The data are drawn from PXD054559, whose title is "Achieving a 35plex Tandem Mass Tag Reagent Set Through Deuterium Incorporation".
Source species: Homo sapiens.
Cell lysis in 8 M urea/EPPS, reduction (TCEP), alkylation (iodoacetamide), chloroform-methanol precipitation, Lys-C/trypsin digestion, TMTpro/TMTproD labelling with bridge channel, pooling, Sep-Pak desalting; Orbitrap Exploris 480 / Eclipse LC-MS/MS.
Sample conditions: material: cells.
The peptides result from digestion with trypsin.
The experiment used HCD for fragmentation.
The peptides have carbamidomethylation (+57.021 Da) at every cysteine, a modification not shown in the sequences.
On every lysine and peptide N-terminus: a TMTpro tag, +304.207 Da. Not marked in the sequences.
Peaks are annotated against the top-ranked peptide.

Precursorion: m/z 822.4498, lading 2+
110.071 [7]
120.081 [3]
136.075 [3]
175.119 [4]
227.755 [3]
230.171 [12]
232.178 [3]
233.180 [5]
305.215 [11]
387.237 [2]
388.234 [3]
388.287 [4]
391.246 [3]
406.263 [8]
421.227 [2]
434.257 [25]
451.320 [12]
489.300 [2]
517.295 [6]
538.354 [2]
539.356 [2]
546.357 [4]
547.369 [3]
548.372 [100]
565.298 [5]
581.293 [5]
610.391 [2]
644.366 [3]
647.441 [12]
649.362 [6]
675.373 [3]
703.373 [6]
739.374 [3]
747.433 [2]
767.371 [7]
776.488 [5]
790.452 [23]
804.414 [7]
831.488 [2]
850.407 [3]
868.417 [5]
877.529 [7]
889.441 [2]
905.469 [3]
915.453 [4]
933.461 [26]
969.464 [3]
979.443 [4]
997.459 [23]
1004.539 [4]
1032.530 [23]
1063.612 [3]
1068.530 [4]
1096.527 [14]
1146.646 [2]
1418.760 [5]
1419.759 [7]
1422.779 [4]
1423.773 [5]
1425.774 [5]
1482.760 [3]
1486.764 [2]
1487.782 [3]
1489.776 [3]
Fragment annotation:
* 548.372 = y2
* 933.461 = b5-CH4SO
* 434.257 = b1
* 1032.530 = b6-CH4SO
* 997.459 = b5
* 790.452 = precursor-CH4SO^2+
* 1096.527 = b6
* 451.320 = y1
* 647.441 = y3
* 305.215 = whole tag
* 406.263 = a1
* 767.371 = b3
* 877.529 = y5
* 517.295 = b2-CH4SO
* 703.373 = b3-CH4SO
* 581.293 = b2
* 868.417 = b4
* 776.488 = y4
* 1068.530 = a6
* 979.443 = b5-H2O
* 969.464 = a5
* 739.374 = a3
* 850.407 = b4-H2O
* 1063.612 = y6
* 1146.646 = y7-CH4SO
Ranked matches:
1. EM[Oxidation]WTEVPK: confident
Mods: oxidation on M2 | Error: -2.1 ppm | Backbone bonds with an ion: 7 of 7 | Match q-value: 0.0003 | Source protein: Small nuclear ribonucleoprotein Sm D2 (SNRPD2, P62316) | Position in protein: 72-79